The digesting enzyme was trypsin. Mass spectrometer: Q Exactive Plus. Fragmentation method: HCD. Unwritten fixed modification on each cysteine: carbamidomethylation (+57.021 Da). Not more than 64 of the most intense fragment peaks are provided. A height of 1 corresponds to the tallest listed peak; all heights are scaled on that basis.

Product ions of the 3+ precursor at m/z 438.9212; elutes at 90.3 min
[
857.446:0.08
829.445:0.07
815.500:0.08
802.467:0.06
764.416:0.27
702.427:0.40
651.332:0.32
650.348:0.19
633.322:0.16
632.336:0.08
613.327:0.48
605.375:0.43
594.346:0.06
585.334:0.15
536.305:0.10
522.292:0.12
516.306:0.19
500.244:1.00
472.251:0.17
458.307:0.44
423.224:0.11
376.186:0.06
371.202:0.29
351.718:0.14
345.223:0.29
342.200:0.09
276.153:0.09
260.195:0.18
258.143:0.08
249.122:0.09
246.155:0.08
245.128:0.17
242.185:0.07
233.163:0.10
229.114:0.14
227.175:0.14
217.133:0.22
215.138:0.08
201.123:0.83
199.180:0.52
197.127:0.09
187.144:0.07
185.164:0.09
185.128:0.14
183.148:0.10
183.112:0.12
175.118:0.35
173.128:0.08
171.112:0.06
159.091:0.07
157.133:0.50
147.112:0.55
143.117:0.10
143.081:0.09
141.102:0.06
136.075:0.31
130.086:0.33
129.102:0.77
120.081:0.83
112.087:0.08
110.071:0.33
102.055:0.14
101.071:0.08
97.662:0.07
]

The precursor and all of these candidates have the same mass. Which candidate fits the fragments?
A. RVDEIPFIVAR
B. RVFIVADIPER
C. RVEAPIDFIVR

Option A. The b and y ions that match come to 11 for A, 1 for B and 1 for C.

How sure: 99%
Interpreted peaks:
Imm-E 102.055
Imm-R-NH3 112.087
b2-NH3(2+) 120.081
y1 175.118
y2 246.155
y3 345.223
y6(2+) 351.718
b3 371.202
y4 458.307
a4 472.251
b4 500.244
a5 585.334
y5 605.375
b5 613.327
y6 702.427
b7 857.446